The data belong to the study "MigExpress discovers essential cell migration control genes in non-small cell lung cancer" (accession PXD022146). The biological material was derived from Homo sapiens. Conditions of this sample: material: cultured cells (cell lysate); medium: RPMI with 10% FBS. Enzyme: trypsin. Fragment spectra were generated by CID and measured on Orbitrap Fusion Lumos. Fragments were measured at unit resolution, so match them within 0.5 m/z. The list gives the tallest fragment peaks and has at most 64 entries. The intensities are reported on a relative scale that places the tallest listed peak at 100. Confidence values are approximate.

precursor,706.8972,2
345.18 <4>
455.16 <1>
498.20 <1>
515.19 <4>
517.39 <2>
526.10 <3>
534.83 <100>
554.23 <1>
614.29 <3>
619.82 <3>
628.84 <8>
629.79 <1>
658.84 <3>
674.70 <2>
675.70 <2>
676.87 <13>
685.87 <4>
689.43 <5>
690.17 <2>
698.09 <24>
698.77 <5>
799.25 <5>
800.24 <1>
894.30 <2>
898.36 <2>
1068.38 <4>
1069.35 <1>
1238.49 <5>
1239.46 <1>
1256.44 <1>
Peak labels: {"y5": 515.19, "y10": 1068.38, "y10^2+": 534.83, "b1": 345.18, "b6": 898.36, "b10": 1238.49, "b10^2+": 619.82, "prec-18^2+": 698.09, "y10 iso1": 1069.35, "b10 iso1": 1239.46}
Shortlist:
* [TMT6plex]-DLRGQVPGGER (firm, 99%)
Modifications: a TMT 6/10/11-plex tag on the N-terminus
Calculated monoisotopic mass: 1411.7735 Da
Matched intensity: 69%
Backbone bonds with an ion: 3 of 10
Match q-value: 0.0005
Organism: Homo sapiens